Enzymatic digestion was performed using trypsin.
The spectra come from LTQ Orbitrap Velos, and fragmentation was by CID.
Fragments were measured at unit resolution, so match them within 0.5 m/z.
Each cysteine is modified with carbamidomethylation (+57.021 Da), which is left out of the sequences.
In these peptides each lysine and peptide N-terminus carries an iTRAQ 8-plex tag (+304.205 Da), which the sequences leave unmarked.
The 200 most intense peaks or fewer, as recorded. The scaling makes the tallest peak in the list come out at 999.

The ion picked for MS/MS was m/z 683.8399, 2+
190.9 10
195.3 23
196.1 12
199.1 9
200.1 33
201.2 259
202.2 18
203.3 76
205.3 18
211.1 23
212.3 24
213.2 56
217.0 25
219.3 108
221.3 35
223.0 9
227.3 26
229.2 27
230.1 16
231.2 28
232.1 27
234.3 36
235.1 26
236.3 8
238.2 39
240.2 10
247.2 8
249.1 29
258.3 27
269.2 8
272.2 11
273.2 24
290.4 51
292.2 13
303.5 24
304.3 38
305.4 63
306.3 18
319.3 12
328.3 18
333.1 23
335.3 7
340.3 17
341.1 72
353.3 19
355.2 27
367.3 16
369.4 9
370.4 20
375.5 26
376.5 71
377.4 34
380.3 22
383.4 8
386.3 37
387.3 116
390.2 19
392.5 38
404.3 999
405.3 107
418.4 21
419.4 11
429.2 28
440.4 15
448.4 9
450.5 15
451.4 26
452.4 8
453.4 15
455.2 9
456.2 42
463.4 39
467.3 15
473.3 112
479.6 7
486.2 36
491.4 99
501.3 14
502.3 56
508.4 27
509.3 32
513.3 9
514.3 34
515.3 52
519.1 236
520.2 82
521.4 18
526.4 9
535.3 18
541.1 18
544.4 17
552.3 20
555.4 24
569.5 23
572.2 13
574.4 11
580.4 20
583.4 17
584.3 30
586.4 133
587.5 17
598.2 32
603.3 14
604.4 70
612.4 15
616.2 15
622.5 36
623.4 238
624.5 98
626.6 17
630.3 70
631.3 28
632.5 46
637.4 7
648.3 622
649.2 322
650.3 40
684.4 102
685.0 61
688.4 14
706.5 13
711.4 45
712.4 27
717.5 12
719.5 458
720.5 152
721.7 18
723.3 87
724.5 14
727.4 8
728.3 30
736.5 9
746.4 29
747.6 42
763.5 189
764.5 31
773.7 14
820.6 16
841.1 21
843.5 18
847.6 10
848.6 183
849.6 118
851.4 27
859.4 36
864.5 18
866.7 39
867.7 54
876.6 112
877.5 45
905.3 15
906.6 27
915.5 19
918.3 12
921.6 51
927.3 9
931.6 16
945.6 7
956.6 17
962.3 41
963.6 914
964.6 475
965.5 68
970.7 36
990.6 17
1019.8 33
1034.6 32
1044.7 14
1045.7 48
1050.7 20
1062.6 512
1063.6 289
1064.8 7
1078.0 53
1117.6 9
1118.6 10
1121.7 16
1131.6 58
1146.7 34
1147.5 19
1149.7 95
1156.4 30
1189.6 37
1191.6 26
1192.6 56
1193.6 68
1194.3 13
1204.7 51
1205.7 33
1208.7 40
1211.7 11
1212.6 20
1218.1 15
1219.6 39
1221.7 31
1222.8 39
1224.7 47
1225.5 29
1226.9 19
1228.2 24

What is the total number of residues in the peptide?
Its length is 9 residues.

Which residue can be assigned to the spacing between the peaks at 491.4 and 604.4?
Between the peaks lies a gap of 113.0, matching leucine or isoleucine (L/I), for which the residue mass is 113.1.

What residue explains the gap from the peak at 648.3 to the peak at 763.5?
Peak-to-peak difference 115.2; matches aspartate (D), residue mass 115.0.

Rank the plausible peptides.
{"VSLDEDNDR": "99%"}

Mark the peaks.
| m/z | ion |
|---|---|
| 386.3 | y3-H2O |
| 387.3 | y3-NH3 |
| 404.3 | y3 or b1 |
| 463.4 | a2 |
| 473.3 | b2-H2O |
| 491.4 | b2 |
| 502.3 | y4-NH3 |
| 519.1 | y4 |
| 520.2 | y4 isotope |
| 586.4 | b3-H2O |
| 587.5 | b3-H2O isotope |
| 604.4 | b3 |
| 630.3 | y5-H2O |
| 648.3 | y5 |
| 649.2 | y5 isotope |
| 719.5 | b4 |
| 720.5 | b4 isotope |
| 763.5 | y6 |
| 764.5 | y6 isotope |
| 848.6 | b5 |
| 849.6 | b5 isotope |
| 859.4 | y7-NH3 |
| 876.6 | y7 |
| 877.5 | y7 isotope |
| 963.6 | y8 or b6 |
| 1192.6 | b8 |

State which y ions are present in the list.
y4, y5, y6 and y7.

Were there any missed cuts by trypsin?
No site was missed.

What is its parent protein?
Seizure 6-like protein 2 (Sez6l2, A6I9J3, Rattus norvegicus), residues 395 to 403 (other genes whose proteins hold it: 1).